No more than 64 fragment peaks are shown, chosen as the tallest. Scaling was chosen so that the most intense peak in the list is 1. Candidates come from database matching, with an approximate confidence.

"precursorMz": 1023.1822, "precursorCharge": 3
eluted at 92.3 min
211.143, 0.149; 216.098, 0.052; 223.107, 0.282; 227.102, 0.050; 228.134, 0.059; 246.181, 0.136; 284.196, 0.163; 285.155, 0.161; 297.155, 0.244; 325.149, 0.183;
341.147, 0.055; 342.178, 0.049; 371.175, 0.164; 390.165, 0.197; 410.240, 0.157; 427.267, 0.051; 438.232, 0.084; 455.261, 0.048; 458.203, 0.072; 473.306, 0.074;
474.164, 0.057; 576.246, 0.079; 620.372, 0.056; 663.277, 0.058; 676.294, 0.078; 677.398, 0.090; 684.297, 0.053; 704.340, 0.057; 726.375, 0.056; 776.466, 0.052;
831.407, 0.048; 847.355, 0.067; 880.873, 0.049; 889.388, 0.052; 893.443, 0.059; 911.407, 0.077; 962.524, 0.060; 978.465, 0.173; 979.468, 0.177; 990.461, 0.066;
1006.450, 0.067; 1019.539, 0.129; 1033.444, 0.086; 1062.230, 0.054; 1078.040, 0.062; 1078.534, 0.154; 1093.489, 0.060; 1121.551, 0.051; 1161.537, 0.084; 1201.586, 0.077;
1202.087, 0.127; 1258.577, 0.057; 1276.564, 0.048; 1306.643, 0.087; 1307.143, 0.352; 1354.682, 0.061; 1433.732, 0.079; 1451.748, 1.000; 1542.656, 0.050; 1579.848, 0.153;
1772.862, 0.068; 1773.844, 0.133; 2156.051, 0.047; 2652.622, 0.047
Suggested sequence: GLLGNPIC(+57.02)SPEYWKPSTFGGEVGFNIVK as its M+1 isotope
Est. probability: 90%
Theoretical neutral mass: 3065.5321 Da
Bonds covered: 15 of 27
Protein: Prostaglandin G/H synthase 1 (PTGS1, P23219)
Location: 532-559
Assigned peaks:
- 246.18: y2
- 473.31: y4
- 620.37: y5
- 677.40: y6
- 776.47: y7
- 962.52: y9
- 1019.54: y10
- 1354.68: y13
- 1451.75: y14
- 726.38: y14++
- 1579.85: y15
- 1078.04: y19++
- 1121.55: y20++
- 1201.59: y21++
- 1306.64: y23++
- 284.20: b3
- 455.26: b5
- 1433.73: y14-H2O
- 438.23: b5-NH3
- 427.27: a5
- 285.16: int LGN
- 371.18: int PIC(+57.02)
- 390.17: int PEY
- 458.20: int PIC(+57.02)S
- 474.16: int C(+57.02)SPE
- 576.25: int PEYW
- 684.30: int PIC(+57.02)SPE
- 704.34: int PEYWK
- 1078.53: y19++ iso1
- 1202.09: y21++ iso1
- 1307.14: y23++ iso1

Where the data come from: Species of origin: Homo sapiens. Proteomic study of a single rheumatoid arthritis patient with inadequate response to DMARDs, sampled before and after 4 months of IL6 receptor inhibition with tocilizumab. Five leukocyte populations (CD14, CD4, CD8, CD19, CD56) were isolated by positive enrichment and profiled, with three replicate runs per population and time point. Sample conditions: clinical group: rheumatoid arthritis; material: CD8+ T cells; method: LC-MS/MS Q Exactive. Protease: trypsin. Peptide fragmentation: HCD.